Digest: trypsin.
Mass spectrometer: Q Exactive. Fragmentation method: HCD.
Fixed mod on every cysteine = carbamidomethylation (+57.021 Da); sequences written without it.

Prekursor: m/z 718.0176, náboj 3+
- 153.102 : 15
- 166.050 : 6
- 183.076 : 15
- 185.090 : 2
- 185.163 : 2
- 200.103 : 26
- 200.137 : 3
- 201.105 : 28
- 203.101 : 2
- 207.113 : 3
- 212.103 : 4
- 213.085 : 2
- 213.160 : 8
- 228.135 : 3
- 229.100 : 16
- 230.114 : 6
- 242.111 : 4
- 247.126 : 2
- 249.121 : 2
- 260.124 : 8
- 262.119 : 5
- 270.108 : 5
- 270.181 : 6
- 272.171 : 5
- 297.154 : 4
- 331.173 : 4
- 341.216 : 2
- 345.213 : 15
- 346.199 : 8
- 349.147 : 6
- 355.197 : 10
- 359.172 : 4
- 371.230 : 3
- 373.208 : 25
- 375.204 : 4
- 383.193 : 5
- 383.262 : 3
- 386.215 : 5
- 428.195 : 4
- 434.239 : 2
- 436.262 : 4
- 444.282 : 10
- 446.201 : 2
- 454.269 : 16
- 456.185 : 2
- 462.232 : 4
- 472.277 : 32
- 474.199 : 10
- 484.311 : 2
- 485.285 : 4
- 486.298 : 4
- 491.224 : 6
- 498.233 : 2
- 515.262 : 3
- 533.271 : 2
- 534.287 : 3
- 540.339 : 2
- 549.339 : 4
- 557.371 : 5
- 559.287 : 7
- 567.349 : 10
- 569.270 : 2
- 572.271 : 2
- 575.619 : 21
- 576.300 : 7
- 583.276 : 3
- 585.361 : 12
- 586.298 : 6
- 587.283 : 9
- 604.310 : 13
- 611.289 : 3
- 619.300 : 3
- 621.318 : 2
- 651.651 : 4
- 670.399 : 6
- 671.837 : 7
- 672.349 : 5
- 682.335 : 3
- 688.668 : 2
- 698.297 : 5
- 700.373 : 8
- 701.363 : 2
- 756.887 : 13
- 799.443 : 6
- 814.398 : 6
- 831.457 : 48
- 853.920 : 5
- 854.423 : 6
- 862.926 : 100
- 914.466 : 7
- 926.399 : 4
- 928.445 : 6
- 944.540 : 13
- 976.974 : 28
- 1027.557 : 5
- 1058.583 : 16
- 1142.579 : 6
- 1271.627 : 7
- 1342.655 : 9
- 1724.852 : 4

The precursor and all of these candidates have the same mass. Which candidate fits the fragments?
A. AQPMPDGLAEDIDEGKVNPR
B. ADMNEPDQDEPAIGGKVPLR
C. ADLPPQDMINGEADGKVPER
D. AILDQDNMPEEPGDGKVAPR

Answer A: AQPMPDGLAEDIDEGKVNPR. Totals of matched b and y ions: 20 for A, 0 for B, 1 for C and 2 for D.

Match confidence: 99%
Assigned peaks: y2 = 272.171, y3 = 386.215, y4 = 485.285, y6 = 670.399, y7 = 799.443, y8 = 914.466, y9 = 1027.557, y10 = 1142.579, y11 = 1271.627, y12 = 1342.655, y12^2+ = 671.837, y14^2+ = 756.887, y15^2+ = 814.398, y16 = 1724.852, y16^2+ = 862.926, y17^2+ = 928.445, y17^3+ = 619.300, y18^2+ = 976.974, y18^3+ = 651.651, b2 = 200.103, b3 = 297.154, b4 = 428.195, y16-H2O^2+ = 853.920, y16-NH3^2+ = 854.423, b2-NH3 = 183.076, int PDG = 270.108, int PDGL = 383.193, int PDGLAE = 583.276, int PMPDGL = 611.289